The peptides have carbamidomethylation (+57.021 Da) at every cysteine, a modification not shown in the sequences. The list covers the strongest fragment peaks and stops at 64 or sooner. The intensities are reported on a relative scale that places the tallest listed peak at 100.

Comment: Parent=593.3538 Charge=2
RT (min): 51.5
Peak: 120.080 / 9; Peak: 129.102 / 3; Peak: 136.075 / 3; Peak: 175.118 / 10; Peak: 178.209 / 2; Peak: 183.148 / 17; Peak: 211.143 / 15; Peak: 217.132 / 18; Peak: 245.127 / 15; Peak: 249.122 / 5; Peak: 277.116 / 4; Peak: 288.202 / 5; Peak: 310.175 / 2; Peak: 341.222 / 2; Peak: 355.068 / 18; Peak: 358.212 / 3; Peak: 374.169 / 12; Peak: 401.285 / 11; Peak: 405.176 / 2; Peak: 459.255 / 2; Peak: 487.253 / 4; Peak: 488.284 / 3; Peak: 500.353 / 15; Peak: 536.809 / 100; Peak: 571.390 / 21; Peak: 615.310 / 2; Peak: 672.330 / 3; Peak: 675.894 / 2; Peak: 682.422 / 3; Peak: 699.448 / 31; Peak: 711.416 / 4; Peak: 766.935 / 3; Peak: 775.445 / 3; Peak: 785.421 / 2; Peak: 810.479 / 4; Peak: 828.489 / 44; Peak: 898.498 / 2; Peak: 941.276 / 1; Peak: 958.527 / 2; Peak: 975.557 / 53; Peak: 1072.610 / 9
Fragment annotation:
| m/z | ion |
|---|---|
| 175.118 | y(1) +R |
| 288.202 | y(2) +L |
| 401.285 | y(3) +L |
| 500.353 | y(4) +V |
| 571.390 | y(5) +A |
| 699.448 | y(6) +Q |
| 828.489 | y(7) +E |
| 975.557 | y(8) +F |
| 488.284 | y(8)²⁺ |
| 1072.610 | y(9) +P |
| 536.809 | y(9)²⁺ |
| 211.143 | b(2) +LP |
| 358.212 | b(3) +F |
| 487.253 | b(4) +E |
| 615.310 | b(5) +Q |
| 785.421 | b(7) +AV |
| 898.498 | b(8) +L |
| 682.422 | y(6)-NH3 |
| 810.479 | y(7)-H2O |
| 958.527 | y(8)-NH3 |
| 183.148 | a(2) |
| 459.255 | a(4) |
| 217.132 | int(PF-CO) |
| 245.127 | int(PF) |
| 249.122 | int(FE-CO) |
| 277.116 | int(FE) |
| 374.169 | int(PFE) |
| 405.176 | int(FEQ) |
| 672.330 | int(PFEQAV) |
| 120.080 | immonium F |
Shortlist:
* LPFEQAVLLR (0.99)
Modifications: none; Molecular formula: C56H92N14O14; Share of listed intensity explained: 91%; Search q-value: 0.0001; Residues the ladder does not order: none

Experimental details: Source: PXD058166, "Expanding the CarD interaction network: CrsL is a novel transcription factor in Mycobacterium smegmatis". Derived from Mycolicibacterium smegmatis. The sample: material: cells; genotype: ApeB-FLAG; treatment: anhydrotetracycline induction; dose: 10 ng/mL anhydrotetracycline; time: stationary phase (24 h); medium: Middlebrook 7H9 with 0.2% glycerol and 0.05% Tween 80; extract: anti-FLAG immunoprecipitation eluate. Digest: trypsin. Precursors were fragmented using HCD; instrument: Orbitrap Fusion Lumos.